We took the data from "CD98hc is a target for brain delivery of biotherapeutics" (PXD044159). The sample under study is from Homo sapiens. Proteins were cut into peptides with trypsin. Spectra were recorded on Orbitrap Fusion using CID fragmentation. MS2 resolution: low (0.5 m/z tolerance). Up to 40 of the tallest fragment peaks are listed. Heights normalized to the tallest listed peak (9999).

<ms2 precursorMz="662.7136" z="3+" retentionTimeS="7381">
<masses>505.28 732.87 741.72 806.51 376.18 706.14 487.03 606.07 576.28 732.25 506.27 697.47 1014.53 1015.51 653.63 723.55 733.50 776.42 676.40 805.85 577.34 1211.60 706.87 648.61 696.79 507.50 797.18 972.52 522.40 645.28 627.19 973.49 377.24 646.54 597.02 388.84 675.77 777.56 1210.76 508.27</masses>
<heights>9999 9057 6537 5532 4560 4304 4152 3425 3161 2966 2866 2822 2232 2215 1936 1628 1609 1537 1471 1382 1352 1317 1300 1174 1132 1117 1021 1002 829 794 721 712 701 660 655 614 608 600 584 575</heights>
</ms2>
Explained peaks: 376.18 = y1, 377.24 = y1 13C, 388.84 = y5++, 505.28 = y2, 506.27 = y2 13C, 576.28 = y3, 577.34 = y3 13C, 597.02 = b10-H2O++, 606.07 = b10++, 696.79 = b12-H2O++, 706.14 = b12++, 741.72 = b13++, 776.42 = y5, 777.56 = y5 13C, 1210.76 = b10
Shortlist:
  [+229.1629]-EAQGLVGVQVAEAEK[+229.1629] | leaning
  [+229.1629]-FQSHIRVQGEAQK[+229.1629] | doubtful
Observed mass: 1985.119 Da